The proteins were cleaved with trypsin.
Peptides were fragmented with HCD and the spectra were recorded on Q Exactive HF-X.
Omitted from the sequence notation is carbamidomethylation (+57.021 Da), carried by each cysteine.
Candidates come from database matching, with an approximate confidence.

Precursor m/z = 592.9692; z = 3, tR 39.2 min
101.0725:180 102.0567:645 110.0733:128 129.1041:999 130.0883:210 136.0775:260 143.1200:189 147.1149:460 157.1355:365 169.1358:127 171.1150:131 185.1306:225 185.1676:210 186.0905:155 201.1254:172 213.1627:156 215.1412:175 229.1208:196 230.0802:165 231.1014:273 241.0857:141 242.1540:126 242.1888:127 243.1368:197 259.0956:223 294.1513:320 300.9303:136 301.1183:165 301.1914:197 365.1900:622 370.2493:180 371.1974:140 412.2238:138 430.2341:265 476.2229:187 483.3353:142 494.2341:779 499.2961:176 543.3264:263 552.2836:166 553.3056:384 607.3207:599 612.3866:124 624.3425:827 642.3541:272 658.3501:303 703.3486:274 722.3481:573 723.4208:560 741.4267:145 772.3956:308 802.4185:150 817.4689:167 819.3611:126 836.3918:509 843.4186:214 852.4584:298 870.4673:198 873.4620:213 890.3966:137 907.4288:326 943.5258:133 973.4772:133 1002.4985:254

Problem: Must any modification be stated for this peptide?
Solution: Yes. On the peptide: oxidation on M15.

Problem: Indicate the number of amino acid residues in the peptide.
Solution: Length: 16 residues.

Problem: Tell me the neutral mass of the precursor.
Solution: Subtract 1.00728 from the m/z and multiply the result by 3: 1775.886 Da.

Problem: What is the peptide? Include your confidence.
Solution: EELKAAVEANDLEAM[Oxidation]K
Match probability: 0.99
Not ruled out: n/a

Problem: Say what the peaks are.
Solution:
102.0567,a1
129.1041,y1-H2O
130.0883,y1-NH3
143.1200,internal AV-CO
147.1149,y1
171.1150,internal AV
186.0905,internal AN
201.1254,internal VE-CO
215.1412,internal EL-CO
229.1208,internal VE
230.0802,internal ND
231.1014,a2
241.0857,b2-H2O
242.1540,internal AAV
242.1888,internal LK
243.1368,internal EL
259.0956,b2
294.1513,y2
301.1183,internal AND
301.1914,y3-CH4SO
365.1900,y3
370.2493,internal KAAV
371.1974,internal AAVE
430.2341,y4-CH4SO
476.2229,y4-H2O
494.2341,y4
553.3056,b5-H2O
607.3207,y5
624.3425,b6-H2O
642.3541,b6
658.3501,y6-CH4SO
722.3481,y6
741.4267,b7
772.3956,y7-CH4SO
819.3611,y7-NH3
836.3918,y7
852.4584,b8-H2O
870.4673,b8
890.3966,y8-NH3
907.4288,y8

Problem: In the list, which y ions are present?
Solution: y1, y2, y3, y4, y5, y6, y7 and y8.